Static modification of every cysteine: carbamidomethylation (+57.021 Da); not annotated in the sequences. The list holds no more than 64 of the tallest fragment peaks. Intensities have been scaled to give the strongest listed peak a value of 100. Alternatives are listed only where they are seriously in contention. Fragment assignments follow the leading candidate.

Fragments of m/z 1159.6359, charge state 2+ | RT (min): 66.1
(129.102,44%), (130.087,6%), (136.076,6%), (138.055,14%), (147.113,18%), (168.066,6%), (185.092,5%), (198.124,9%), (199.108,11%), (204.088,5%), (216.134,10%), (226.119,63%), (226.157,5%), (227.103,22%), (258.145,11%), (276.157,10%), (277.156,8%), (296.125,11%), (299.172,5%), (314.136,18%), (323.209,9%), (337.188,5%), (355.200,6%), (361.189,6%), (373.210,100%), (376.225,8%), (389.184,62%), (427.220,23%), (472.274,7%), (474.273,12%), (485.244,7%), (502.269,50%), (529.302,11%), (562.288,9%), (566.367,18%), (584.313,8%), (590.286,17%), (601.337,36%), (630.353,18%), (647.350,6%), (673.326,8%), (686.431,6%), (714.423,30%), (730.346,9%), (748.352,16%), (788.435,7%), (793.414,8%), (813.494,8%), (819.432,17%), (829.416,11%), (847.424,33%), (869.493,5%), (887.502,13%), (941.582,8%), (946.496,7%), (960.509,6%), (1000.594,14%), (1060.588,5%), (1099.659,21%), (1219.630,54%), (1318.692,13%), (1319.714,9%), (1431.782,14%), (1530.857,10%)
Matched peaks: 373.210 (y3), 389.184 (internal-PQY), 1219.630 (y11), 502.269 (internal-PQYL), 129.102 (y1-H2O), 601.337 (internal-PQYLV), 714.423 (internal-PQYLVL), 427.220 (internal-PSEL), 1099.659 (b10), 630.353 (y6), 147.113 (y1), 314.136 (internal-PSE), 590.286 (internal-PSELY), 1000.594 (b9), 1431.782 (y13), 887.502 (b8), 1318.692 (y12), 258.145 (y2-H2O), 296.125 (internal-PSE-H2O), 529.302 (y5), 276.157 (y2), 1530.857 (y14), 376.225 (internal-YLV), 793.414 (y7), 472.274 (y4), 788.435 (b7), 136.076 (imm Y), 355.200 (y3-H2O), 130.087 (y1-NH3), 869.493 (b8-H2O)
Leading candidate: ASKPQYLVLVPSELYTGVPEK, very high
Chemical formula: C108H172N24O32 | Theoretical neutral mass: 2317.2569 Da | Error: +0.1 ppm | Cleavages seen: 11 of 20 | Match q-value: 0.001 | Protein match: Pregnancy zone protein-like isoform X1 (LOC113922136, A0A6J2D000) | Residues: 25-45 | Organism: Zalophus californianus | Measured neutral mass: 2317.257 Da | Residues the ladder does not order: A1-L7, P11-L14

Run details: Sampled organism(s): Zalophus californianus. Sample details: material: plasma, undepleted. Digestion: trypsin. Instrument of acquisition: Orbitrap Fusion Lumos.